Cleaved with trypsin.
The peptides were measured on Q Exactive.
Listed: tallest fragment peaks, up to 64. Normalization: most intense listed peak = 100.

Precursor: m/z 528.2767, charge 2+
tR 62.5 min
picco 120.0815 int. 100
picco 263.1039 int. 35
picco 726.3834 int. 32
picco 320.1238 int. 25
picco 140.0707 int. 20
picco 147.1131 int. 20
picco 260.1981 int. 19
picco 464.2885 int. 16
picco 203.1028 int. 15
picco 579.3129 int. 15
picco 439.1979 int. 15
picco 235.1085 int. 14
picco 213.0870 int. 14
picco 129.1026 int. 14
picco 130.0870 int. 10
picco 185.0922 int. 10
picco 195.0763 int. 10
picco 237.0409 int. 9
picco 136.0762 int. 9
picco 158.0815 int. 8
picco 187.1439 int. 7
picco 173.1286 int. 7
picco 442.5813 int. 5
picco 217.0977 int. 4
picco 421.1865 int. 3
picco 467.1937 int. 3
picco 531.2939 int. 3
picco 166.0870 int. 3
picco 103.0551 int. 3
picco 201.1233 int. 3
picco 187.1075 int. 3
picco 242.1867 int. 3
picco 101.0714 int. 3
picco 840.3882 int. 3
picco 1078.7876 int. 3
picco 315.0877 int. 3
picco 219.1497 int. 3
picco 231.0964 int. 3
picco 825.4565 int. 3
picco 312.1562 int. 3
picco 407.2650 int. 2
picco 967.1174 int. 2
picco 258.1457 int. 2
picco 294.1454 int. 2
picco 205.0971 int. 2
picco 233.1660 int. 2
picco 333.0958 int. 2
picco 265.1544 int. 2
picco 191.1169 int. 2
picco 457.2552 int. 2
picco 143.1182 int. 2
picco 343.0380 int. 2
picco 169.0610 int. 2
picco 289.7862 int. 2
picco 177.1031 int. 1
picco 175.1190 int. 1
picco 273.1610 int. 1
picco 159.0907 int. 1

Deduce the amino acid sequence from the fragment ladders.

Precursor at m/z 528.2767 and 2+, hence neutral mass 1054.539 Da.

From the C-terminus, the y series, with water plus one proton (19.018) as its origin:
y1 147.1131: +128.0953 = K
y2 260.1981: +113.0850 = L/I
y3 407.2650: +147.0669 = F
y4 464.2885: +57.0235 = G
y5 579.3129: +115.0244 = D
y6 726.3834: +147.0705 = F
y7 825.4565: +99.0731 = V
From the end of the y ladder to the whole peptide (MH+): 230.09 = a gap that may be E + T, or M + V (this step gives no order)

Partial sequence: <gap 230.09>VFDGFLK. L stands for leucine or isoleucine, which have the same mass.

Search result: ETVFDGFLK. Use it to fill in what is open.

230.09 = ET (calculated 230.090)
Its calculated mass is 1054.534 Da, and the precursor gives 1054.539.

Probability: 99%
Ion assignments: 120.0815: imm F | 129.1026: y1-H2O+ | 130.0870: y1-NH3+ | 147.1131: y1+ | 173.1286: internal TV-CO | 177.1031: internal GF-CO | 201.1233: internal TV | 203.1028: a2+ | 205.0971: internal GF | 213.0870: b2-H2O+ | 231.0964: b2+ | 235.1085: internal FD-CO | 242.1867: y2-H2O+ | 260.1981: y2+ | 263.1039: internal FD | 312.1562: b3-H2O+ | 320.1238: internal FDG | 407.2650: y3+ | 464.2885: y4+ | 467.1937: internal FDGF | 579.3129: y5+ | 726.3834: y6+ | 825.4565: y7+